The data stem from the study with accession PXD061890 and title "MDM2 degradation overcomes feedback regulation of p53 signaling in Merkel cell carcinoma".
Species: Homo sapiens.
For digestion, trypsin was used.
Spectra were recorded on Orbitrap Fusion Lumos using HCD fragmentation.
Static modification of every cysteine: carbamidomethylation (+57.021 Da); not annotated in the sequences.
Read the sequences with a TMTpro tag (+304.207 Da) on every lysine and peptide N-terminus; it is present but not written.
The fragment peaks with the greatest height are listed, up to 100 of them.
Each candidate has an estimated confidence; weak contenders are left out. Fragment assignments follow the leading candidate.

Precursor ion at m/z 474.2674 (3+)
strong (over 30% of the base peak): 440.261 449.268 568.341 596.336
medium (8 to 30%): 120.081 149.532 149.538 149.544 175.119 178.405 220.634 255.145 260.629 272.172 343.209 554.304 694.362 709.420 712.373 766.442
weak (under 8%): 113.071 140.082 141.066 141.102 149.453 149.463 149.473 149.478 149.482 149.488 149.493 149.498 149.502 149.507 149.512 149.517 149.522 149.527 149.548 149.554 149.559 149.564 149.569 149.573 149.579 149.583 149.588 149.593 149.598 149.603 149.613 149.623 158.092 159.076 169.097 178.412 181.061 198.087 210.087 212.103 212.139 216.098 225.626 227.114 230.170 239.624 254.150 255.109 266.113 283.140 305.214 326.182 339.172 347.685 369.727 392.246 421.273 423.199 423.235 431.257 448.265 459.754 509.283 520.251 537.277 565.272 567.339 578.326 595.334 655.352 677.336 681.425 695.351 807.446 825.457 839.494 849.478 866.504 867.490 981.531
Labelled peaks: b3+ (596.336), y4+ (440.261), b2+ (449.268), a3+ (568.341), y7+ (712.373), y2-NH3+ (255.145), F immonium (120.081), y5+ (554.304), b4+ (709.420), y2+ (272.172), b5+ (766.442), y4++ (220.634), y7-H2O+ (694.362), y3+ (343.209), y1+ (175.119), y6+ (655.352), b1+ (392.246), a4+ (681.425), b6-H2O+ (849.478), y4-NH3+ (423.235), y5-NH3+ (537.277), int. PA-CO (141.102), int. TN (216.098), b2-H2O+ (431.257), int. GT-H2O (141.066), y8-H2O+ (807.446), y8+ (825.457), y3-NH3+ (326.182), y7-NH3+ (695.351), b6+ (867.490), int. PA (169.097), y1-NH3+ (158.092), cleaved tag (305.214), int. NP (212.103), int. GT (159.076), a2+ (421.273), int. TN-H2O (198.087), b3-H2O+ (578.326), a6+ (839.494), y7-H2O++ (347.685), int. NPA (283.140), b7+ (981.531)
Ranking:
- SGFLGTNPAPR, 99%
Calculated mass: 1419.7795 Da | Error: +0.6 ppm | Matched intensity: 71% | Backbone bonds with an ion: 10 of 10 | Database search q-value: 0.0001 | Protein: Decreased expression in renal and prostate cancer protein (DERPC, P0CG12) | Residues: 215-225 | Organism: Homo sapiens | Neutral mass: 1419.780 Da | Order taken from the database: none